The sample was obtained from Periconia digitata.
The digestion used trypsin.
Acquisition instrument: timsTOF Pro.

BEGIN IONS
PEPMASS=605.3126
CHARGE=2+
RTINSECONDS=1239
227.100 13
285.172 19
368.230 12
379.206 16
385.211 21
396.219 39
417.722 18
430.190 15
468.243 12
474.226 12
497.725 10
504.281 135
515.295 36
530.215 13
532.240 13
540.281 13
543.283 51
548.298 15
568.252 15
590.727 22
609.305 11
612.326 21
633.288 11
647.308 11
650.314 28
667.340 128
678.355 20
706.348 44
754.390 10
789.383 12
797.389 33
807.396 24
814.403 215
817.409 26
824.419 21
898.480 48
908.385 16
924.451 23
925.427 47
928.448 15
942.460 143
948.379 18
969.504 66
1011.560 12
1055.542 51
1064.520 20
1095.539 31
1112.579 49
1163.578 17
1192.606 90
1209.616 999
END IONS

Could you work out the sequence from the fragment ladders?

Neutral mass 1208.611 Da (precursor m/z 605.3126, 2+).

y-ion series, C-terminus onward, starting at 19.018 (water plus a proton):
y(n) 504.281: +485.263 = an unread stretch
y(n) 667.340: +163.059 = Y
y(n) 814.403: +147.063 = F
y(n) 942.460: +128.057 = Q
y(n) 1055.542: +113.082 = L/I
y(n) 1112.579: +57.037 = G
Delta mass, final y ion to intact peptide (MH+): 97.04 = P

b ions, from the N-terminus, starting at a proton (1.007):
b(n) 396.219: +395.212 = an unread stretch
b(n) 543.283: +147.064 = F
b(n) 706.348: +163.065 = Y
b(n) 807.396: +101.048 = T
Last b ion to MH+ minus water: 384.21 = an unread stretch

The steps fix PGLQFYT{384.21}, where a mass stands for residues that they leave open. I and L are not distinguished.

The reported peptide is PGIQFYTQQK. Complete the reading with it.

QQK weighs 384.212, for the gap of 384.21.
Calculated mass 1208.619 Da; observed 1208.611 Da.

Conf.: very strong
Fragment ions: 1209.616 precursor, 814.403 y6, 942.460 y7, 504.281 y4, 667.340 y5, 1055.542 y8, 543.283 b5, 1112.579 y9, 925.427 y7-NH3, 706.348 b6, 396.219 b4, 515.295 a5, 797.389 y6-NH3, 1095.539 y9-NH3, 650.314 y5-NH3, 807.396 b7, 924.451 y7-H2O, 678.355 a6, 789.383 b7-H2O